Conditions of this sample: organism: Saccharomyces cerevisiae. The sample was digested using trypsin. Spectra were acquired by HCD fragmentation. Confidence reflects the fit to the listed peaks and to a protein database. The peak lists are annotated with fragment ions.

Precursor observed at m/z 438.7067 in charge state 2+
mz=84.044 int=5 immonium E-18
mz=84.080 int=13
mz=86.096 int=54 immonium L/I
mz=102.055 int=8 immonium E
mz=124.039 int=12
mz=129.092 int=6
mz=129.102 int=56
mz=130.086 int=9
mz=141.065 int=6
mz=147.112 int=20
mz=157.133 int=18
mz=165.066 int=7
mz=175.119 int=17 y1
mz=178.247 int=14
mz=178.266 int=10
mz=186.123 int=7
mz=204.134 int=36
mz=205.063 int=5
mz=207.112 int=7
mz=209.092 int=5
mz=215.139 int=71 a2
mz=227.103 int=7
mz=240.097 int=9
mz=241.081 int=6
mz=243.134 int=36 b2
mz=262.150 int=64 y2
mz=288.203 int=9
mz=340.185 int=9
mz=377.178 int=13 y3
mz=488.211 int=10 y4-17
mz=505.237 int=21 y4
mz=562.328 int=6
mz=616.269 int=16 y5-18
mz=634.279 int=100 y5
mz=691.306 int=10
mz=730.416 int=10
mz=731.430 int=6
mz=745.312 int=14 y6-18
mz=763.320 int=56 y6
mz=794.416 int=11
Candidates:
- LEEQDSR, fairly confident, 95%
PTMs: none; Monoisotopic mass: 875.3985 Da; Mass error: +0.4 ppm; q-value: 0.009; Residues the ladder does not order: none